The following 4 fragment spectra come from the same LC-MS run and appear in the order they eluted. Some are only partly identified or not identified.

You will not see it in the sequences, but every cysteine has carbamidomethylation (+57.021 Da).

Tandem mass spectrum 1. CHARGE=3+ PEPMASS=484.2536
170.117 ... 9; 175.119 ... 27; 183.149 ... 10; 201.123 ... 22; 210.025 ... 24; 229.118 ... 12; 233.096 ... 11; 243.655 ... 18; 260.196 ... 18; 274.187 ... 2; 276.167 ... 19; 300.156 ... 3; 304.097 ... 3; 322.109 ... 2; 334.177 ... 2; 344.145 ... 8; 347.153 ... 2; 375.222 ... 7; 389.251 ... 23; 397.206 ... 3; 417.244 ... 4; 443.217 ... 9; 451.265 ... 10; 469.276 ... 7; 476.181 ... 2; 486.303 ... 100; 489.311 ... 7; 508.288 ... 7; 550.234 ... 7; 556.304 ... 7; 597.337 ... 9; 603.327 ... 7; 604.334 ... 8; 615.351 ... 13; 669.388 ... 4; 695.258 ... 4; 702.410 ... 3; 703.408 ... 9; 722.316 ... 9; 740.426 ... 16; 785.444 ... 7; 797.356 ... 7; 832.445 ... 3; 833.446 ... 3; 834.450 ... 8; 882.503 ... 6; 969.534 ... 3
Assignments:
* 175.119 = y1
* 243.655 = y4 2+
* 276.167 = y2
* 300.156 = internal-GLE
* 304.097 = internal-SM[Oxidation]S-H2O
* 322.109 = internal-SM[Oxidation]S
* 334.177 = b3
* 389.251 = y3
* 397.206 = internal-PGLE
* 469.276 = y4-NH3
* 486.303 = y4
* 550.234 = b5-H2O
* 597.337 = y5-H2O
* 615.351 = y5
* 722.316 = b7
* 785.444 = y7
* 882.503 = y8
* 969.534 = y9
Assignment: VFSM[Oxidation]SPGLEPLTR picked at isotope +1 - 0.99
Bonds covered: 10 of 12 | Residues the ladder does not order: V1-S3

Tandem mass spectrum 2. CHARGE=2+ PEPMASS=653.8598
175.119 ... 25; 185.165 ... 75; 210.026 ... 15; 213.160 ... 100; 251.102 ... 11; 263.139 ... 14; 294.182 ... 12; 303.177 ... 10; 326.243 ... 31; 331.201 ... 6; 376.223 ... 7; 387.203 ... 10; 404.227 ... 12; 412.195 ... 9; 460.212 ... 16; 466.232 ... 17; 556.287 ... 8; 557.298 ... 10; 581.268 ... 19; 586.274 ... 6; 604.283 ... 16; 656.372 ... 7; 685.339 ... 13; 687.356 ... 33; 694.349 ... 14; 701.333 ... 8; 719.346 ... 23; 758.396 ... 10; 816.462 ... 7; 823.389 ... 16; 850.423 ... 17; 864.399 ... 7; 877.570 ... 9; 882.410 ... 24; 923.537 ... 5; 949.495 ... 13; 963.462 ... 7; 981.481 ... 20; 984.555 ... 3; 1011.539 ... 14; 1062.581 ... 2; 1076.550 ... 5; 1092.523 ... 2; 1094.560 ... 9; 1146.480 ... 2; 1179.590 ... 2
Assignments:
* 175.119 = y1
* 185.165 = a2
* 213.160 = b2
* 263.139 = internal-VY
* 303.177 = y2
* 326.243 = b3
* 376.223 = internal-IVY
* 387.203 = y3-NH3
* 404.227 = y3
* 604.283 = y4-H2O
* 701.333 = y5-H2O
* 719.346 = y5
* 864.399 = y6-H2O
* 882.410 = y6
* 963.462 = y7-H2O
* 981.481 = y7
* 1076.550 = y8-H2O
* 1094.560 = y8
Assignment: VLIVYPW[Dioxidation]TQR - 0.85
Bonds covered: 7 of 9 | Residues the ladder does not order: V1-L2, P6-W7

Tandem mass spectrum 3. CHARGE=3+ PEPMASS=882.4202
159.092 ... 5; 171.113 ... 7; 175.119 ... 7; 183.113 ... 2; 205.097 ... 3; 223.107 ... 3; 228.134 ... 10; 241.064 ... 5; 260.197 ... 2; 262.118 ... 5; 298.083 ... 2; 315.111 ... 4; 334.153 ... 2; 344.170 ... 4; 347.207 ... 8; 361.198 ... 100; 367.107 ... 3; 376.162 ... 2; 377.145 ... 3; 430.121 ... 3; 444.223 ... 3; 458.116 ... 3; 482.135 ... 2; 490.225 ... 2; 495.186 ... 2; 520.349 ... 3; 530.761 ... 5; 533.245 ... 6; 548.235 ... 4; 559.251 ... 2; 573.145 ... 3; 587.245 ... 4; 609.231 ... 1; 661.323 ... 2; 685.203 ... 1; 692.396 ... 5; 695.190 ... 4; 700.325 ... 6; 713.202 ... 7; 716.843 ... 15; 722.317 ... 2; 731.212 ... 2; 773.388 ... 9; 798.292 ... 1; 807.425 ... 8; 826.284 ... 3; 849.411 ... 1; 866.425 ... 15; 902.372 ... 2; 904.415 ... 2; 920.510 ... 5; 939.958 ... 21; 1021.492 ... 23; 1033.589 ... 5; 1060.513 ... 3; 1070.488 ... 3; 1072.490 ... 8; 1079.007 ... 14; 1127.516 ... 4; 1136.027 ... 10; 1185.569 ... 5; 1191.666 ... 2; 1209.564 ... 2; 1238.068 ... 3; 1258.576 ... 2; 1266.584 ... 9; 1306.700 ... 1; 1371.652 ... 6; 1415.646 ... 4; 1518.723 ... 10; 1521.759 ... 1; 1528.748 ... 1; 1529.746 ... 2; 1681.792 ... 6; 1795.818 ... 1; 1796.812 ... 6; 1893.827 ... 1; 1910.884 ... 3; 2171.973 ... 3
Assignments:
* 159.092 = immonium W
* 171.113 = b2
* 175.119 = y1
* 205.097 = internal-GF
* 228.134 = b3
* 262.118 = internal-FN
* 334.153 = internal-FW
* 344.170 = y2-NH3
* 361.198 = y2
* 376.162 = internal-GGFN
* 377.145 = internal-FNN[Deamidated]
* 530.761 = y8 2+
* 533.245 = y4
* 587.245 = b6-NH3
* 716.843 = y12 2+
* 773.388 = y13 2+
* 866.425 = y14 2+
* 904.415 = y7
* 939.958 = y15 2+
* 1021.492 = y16 2+
* 1060.513 = y8
* 1070.488 = y17-NH3 2+
* 1079.007 = y17 2+
* 1127.516 = y18-NH3 2+
* 1136.027 = y18 2+
* 1209.564 = y19 2+
* 1238.068 = y20 2+
* 1266.584 = y21 2+
* 1415.646 = y12-NH3
* 1528.748 = y13-NH3
* 1529.746 = y13-NH3 13C
Assignment: IGGFNN[Deamidated]YFWIGLSDRELEGDWR - 0.90; alternatively IGGFN[Deamidated]NYFWIGLSDRELEGDWR - 0.05
Bonds covered: 15 of 21 | Residues the ladder does not order: G11-D14, E16-E18, G19-D20

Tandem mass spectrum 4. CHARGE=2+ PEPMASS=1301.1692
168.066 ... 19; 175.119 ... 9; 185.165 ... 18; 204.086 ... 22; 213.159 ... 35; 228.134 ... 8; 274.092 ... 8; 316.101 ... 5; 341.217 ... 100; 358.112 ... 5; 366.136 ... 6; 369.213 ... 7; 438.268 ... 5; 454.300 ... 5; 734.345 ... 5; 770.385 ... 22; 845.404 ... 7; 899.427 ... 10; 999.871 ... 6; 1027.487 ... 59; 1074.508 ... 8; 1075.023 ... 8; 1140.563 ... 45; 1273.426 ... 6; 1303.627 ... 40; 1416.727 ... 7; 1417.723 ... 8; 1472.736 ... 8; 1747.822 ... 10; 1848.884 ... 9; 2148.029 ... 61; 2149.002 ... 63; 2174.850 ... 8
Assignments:
* 175.119 = y1
* 185.165 = a2
* 213.159 = b2
* 228.134 = internal-VQ
* 341.217 = b3
* 438.268 = internal-VQLP
* 454.300 = b4
* 770.385 = y6
* 899.427 = y7
* 1027.487 = y9
* 1074.508 = y19 2+
* 1140.563 = y10
* 1303.627 = y11
* 1416.727 = y12
* 1417.723 = y12 13C
* 1747.822 = y15
* 1848.884 = y16
* 2148.029 = y19
Assignment: LVQLPTTTD[Dehydrated]SFLYLGAEYMSTIR - 0.70; alternatively LVQLPTTTDS[Dehydrated]FLYLGAEYMSTIR - 0.15

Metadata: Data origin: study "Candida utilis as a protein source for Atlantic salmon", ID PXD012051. Source organism: Salmo salar. Experimental condition: material: blood plasma. Digest: trypsin. Instrument | Q Exactive.